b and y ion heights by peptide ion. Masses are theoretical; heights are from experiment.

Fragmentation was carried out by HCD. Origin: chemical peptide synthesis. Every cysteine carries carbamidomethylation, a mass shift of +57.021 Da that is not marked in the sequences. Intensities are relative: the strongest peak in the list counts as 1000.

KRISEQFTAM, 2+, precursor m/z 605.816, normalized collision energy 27
	1082.53 [30] <y9>
	1061.57 [240] <b9>
	990.54 [400] <b8>
	889.49 [570] <b7>
	742.42 [360] <b6>
	614.36 [130] <b5>
	531.29 [1000] <b9++>
	495.77 [680] <b8++>
	485.32 [20] <b4>
	469.21 [40] <y4>
	445.25 [210] <b7++>
	398.29 [20] <b3>
	371.71 [70] <b6++>
	322.14 [130] <y3>
	285.20 [30] <b2>
	221.10 [460] <y2>
	150.06 [380] <y1>

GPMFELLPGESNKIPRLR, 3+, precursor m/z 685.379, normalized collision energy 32
	1266.73 [20] <y11>
	950.53 [120] <y16++>
	885.01 [330] <y15++>
	811.47 [340] <y14++>
	788.40 [20] <b7>
	746.95 [320] <y13++>
	690.41 [320] <y12++>
	675.32 [40] <b6>
	633.87 [1000] <y11++>
	585.34 [30] <y10++>
	562.23 [40] <b5>
	541.36 [40] <y4>
	492.31 [50] <y8++>
	433.19 [30] <b4>
	288.20 [10] <y2>
	286.12 [110] <b3>
	175.12 [40] <y1>
	155.08 [220] <b2>

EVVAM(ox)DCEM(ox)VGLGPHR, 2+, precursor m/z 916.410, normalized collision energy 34
	1286.56 [180] <y11>
	1171.53 [170] <y10>
	1011.50 [110] <y9>
	882.46 [120] <y8>
	735.43 [410] <y7>
	636.36 [1000] <y6>
	579.34 [270] <y5>
	546.26 [170] <b5>
	466.25 [790] <y4>
	409.23 [330] <y3>
	399.22 [70] <b4>
	328.19 [280] <b3>
	312.18 [30] <y2>
	229.12 [930] <b2>
	175.12 [490] <y1>

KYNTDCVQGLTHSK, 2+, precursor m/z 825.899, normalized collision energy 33
	1522.70 [454] <y13>
	1359.63 [750] <y12>
	1280.59 [477] <b11>
	1245.59 [477] <y11>
	1179.55 [227] <b10>
	1144.54 [546] <y10>
	1029.51 [659] <y9>
	1009.44 [227] <b8>
	881.38 [182] <b7>
	869.48 [318] <y8>
	770.42 [454] <y7>
	761.85 [591] <y13++>
	752.85 [477] <b13++>
	709.33 [250] <b12++>
	680.32 [273] <y12++>
	642.36 [932] <y6>
	623.30 [364] <y11++>
	622.28 [546] <b5>
	472.25 [909] <y4>
	406.21 [182] <b3>
	371.20 [1000] <y3>
	292.17 [387] <b2>
	234.14 [637] <y2>
	147.11 [205] <y1>

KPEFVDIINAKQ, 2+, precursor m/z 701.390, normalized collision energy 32
	1273.68 [125] <y11>
	1255.70 [25] <b11>
	1176.63 [100] <y10>
	1127.61 [525] <b10>
	1056.57 [350] <b9>
	1047.58 [125] <y9>
	942.53 [600] <b8>
	900.51 [100] <y8>
	829.45 [1000] <b7>
	801.45 [275] <y7>
	716.36 [500] <b6>
	686.42 [125] <y6>
	637.34 [200] <y11++>
	628.36 [50] <b11++>
	601.33 [250] <b5>
	573.34 [200] <y5>
	564.31 [50] <b10++>
	502.27 [150] <b4>
	471.77 [50] <b8++>
	460.25 [275] <y4>
	415.23 [50] <b7++>
	355.20 [125] <b3>
	346.21 [175] <y3>
	275.17 [575] <y2>
	226.15 [350] <b2>
	147.08 [350] <y1>